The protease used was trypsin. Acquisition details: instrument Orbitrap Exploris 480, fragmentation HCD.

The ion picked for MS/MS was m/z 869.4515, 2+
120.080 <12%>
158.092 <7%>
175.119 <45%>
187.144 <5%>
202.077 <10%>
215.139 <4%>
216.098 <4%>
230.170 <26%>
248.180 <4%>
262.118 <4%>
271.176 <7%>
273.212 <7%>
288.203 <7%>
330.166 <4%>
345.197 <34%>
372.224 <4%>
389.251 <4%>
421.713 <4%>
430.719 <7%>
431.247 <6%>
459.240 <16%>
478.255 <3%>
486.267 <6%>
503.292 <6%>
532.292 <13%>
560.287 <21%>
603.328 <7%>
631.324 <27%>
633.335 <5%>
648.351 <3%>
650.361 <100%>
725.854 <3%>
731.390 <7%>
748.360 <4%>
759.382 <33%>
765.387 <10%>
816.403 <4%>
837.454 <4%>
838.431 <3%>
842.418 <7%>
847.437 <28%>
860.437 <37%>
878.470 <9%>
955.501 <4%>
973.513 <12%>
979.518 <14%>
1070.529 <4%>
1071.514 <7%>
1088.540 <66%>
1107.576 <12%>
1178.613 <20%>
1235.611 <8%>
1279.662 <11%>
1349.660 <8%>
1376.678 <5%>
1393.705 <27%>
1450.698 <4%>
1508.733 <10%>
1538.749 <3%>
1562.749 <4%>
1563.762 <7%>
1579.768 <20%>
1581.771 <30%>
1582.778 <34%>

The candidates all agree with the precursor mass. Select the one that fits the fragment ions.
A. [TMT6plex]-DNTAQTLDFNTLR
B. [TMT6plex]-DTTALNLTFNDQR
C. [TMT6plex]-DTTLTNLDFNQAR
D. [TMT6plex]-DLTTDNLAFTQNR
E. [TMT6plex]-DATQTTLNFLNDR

A fits best. Totals of matched b and y ions: 23 for A, 4 for B, 4 for C, 4 for D and 5 for E.

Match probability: 99%
Identified fragments:
120.080: imm F
158.092: y1-NH3
175.119: y1
187.144: int(TL-CO)
215.139: int(TL)
216.098: int(NT)
230.170: whole tag
262.118: int(FN)
271.176: y2-NH3
288.203: y2
330.166: int(TLD)
345.197: b1
372.224: y3-NH3
389.251: y3
431.247: a2
459.240: b2
486.267: y4-NH3
503.292: y4
532.292: a3
560.287: b3
603.328: a4
631.324: b4
633.335: y5-NH3
650.361: y5
731.390: a5
748.360: y6-NH3
759.382: b5
765.387: y6
842.418: b6-H2O
860.437: b6
878.470: y7
955.501: b7-H2O
973.513: b7
979.518: y8
1070.529: b8-H2O
1071.514: b8-NH3
1088.540: b8
1107.576: y9
1178.613: y10
1235.611: b9
1279.662: y11
1349.660: b10
1376.678: y12-NH3
1393.705: y12
1450.698: b11